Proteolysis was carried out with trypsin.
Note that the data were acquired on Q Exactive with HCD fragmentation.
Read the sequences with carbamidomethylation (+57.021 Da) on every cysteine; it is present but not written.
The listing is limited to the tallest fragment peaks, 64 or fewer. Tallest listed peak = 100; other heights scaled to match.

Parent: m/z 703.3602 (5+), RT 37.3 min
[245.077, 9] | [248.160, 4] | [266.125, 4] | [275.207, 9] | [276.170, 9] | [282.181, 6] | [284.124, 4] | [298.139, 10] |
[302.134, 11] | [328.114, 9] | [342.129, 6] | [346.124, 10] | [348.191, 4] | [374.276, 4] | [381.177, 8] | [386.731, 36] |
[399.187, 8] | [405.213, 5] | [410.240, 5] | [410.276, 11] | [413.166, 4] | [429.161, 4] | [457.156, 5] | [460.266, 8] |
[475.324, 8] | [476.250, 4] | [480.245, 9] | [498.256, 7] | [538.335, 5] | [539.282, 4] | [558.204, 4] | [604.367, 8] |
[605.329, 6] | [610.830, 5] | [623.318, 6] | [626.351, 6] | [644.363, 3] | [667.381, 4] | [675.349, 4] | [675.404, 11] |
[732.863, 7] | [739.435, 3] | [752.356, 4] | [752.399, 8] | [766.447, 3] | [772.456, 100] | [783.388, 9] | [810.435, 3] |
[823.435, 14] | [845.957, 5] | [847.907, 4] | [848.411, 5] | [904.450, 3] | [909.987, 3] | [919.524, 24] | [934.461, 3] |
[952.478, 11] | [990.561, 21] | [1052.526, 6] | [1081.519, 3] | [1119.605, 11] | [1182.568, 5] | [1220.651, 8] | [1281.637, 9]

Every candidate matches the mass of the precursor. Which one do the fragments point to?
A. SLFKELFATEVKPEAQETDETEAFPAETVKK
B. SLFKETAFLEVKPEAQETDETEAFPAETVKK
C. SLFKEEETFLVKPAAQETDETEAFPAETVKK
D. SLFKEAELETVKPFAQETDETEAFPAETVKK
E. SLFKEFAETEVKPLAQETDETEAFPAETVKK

The answer is SLFKEFAETEVKPLAQETDETEAFPAETVKK, option E.

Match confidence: confident, 99%
Ion assignments:
772.456  y7
386.731  y7++
919.524  y8
990.561  y9
823.435  b7
302.134  int(AET)
1119.605  y10
952.478  b8
675.404  y6
410.276  int(KPLA)
346.124  int(ETD)
298.139  int(PAE)
328.114  int(ETD-H2O)
275.207  y2
783.388  y14++
1281.637  b11
245.077  int(DE)
276.170  int(FK)
475.324  y4
460.266  y8++
399.187  int(PAET)
604.367  y5
1220.651  y11
752.399  b6
498.256  int(PAETV)
732.863  y13++
282.181  int(PLA)
605.329  b5
1052.526  y19++
626.351  int(PAETVK)
410.240  int(PLAQ)
1182.568  b10
610.830  y11++
405.213  int(FKE)
845.957  b15++
848.411  y15++ isotope
476.250  int(KEFA)
675.349  y12++
539.282  int(PLAQE)
374.276  y3
847.907  y15++
348.191  b3
284.124  int(AET-H2O)
810.435  b14++
934.461  b8-H2O
909.987  b16++